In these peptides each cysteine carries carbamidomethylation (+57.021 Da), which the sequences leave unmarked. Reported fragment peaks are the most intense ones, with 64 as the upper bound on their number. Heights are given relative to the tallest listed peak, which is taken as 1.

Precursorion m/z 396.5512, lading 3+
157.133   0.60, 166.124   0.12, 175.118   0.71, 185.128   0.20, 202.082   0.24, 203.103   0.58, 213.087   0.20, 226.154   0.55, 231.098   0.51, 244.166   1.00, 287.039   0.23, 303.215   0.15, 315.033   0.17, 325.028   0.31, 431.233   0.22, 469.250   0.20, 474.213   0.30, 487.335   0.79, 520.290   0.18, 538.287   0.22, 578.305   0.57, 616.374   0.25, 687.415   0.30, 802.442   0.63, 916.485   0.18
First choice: LASNDAEAIKR
Assignment confidence: firm
Elemental formula: C49H86N16O18; Calculated monoisotopic mass: 1186.6306 Da; Mass error: +1.0 ppm; Intensity explained: 54%; Bond coverage: 8 of 10; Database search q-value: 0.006; Neutral mass: 1186.632 Da; Residues the ladder does not order: L1-A2, A8-I9
Peak identities:
m/z 175.118: y1
m/z 303.215: y2
m/z 487.335: y4
m/z 616.374: y5
m/z 687.415: y6
m/z 802.442: y7
m/z 916.485: y8
m/z 185.128: b2
m/z 157.133: a2
m/z 244.166: a3
m/z 202.082: SN internal

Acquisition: Protein cleavage by trypsin. The measurements were made on Q Exactive.